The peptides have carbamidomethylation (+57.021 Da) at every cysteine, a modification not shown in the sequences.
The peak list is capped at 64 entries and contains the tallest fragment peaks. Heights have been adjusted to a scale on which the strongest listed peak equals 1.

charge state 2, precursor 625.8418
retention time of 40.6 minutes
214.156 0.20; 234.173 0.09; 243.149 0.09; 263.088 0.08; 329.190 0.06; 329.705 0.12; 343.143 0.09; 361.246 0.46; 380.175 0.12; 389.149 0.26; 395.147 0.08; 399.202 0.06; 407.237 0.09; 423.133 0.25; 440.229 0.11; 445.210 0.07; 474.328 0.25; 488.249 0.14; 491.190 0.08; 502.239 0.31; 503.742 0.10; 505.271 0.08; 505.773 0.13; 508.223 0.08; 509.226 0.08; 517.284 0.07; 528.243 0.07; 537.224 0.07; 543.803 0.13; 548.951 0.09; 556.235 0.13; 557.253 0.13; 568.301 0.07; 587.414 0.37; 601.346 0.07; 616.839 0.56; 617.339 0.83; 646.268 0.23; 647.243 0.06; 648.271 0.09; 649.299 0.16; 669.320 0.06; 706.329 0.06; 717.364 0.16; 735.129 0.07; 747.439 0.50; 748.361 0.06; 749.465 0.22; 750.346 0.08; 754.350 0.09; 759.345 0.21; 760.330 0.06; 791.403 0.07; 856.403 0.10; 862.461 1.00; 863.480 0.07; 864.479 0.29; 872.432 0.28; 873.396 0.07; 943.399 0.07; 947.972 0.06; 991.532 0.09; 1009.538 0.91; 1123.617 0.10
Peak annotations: 361.246 y3, 474.328 y4, 587.414 y5, 747.439 y6, 862.461 y7, 1009.538 y8, 505.271 y8++, 991.532 y8-H2O, 646.268 b5-H2O, 647.243 b5-NH3, 759.345 b6-H2O, 760.330 b6-NH3, 872.432 b7-H2O, 214.156 a2, 616.839 prec-H2O++, 617.339 prec-NH3++, 389.149 internal DCI, 423.133 internal FDC
Possible peptides:
1. QLFDCILITK - near certain, 99%
Molecular formula: C57H95N13O16S
Precursor mass error: -4.0 ppm
Bond coverage: 6 of 9
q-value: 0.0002
Source protein: RbsB-2, ribose ABC transporter, periplasmic D-ribose-binding protein (rbsB-2, Q578Y0)
Protein positions: 292-301

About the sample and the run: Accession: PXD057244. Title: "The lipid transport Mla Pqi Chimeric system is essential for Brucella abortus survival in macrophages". Organism of origin: Brucella abortus. Sample conditions: material: cell lysate; extract: Strep-tag affinity pull-down of MpcA (MagStrep XT beads). Enzyme: trypsin. These spectra were measured on timsTOF Pro.